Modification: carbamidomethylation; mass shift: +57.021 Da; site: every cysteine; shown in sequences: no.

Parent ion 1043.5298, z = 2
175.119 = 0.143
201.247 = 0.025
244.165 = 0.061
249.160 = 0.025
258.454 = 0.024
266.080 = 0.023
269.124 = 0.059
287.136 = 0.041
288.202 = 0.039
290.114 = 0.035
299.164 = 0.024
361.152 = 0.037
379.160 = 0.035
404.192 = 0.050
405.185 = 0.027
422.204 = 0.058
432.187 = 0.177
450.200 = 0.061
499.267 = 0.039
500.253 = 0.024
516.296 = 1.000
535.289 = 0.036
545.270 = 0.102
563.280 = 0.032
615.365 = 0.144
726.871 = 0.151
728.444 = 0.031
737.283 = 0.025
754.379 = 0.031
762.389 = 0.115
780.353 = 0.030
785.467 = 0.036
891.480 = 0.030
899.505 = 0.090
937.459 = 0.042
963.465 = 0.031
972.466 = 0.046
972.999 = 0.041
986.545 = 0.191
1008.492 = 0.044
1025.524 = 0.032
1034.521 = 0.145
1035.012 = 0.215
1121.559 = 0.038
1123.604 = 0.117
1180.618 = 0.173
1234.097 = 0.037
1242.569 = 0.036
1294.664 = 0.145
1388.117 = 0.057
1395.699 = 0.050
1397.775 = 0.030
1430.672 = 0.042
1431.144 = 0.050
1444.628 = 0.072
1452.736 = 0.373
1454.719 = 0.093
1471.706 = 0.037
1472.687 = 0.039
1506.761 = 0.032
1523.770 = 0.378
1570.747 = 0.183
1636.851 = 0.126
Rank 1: AAGSYIAGTNGHSNGLVPMLR [high, 99%]
Elemental formula: C89H144N28O28S
Calculated mass: 2085.0426 Da
Precursor mass error: +1.2 ppm
Matched intensity: 80%
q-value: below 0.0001
Protein: Ribonucleoside-diphosphate reductase (NEMVEDRAFT_v1g158066, A7RFW8)
Residues: 267-287
Taxon: Nematostella vectensis
Peak annotations:
175.119 y1
269.124 b4-H2O
287.136 b4
288.202 y2
379.160 int AGSY
422.204 a5
432.187 b5-H2O
450.200 b5
499.267 y4-NH3
516.296 y4
535.289 a6
545.270 b6-H2O
563.280 b6
615.365 y5
726.871 y14²⁺
728.444 y6
762.389 y15²⁺
785.467 y7
899.505 y8
963.465 b11
986.545 y9
1034.521 prec-H2O²⁺
1035.012 prec-NH3²⁺
1123.604 y10
1180.618 y11
1294.664 y12
1395.699 y13
1452.736 y14
1471.706 b16
1506.761 y15-NH3
1523.770 y15
1570.747 b17
1636.851 y16

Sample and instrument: Species of origin: Nematostella vectensis. Digest: trypsin. Instrument: Q Exactive, HCD.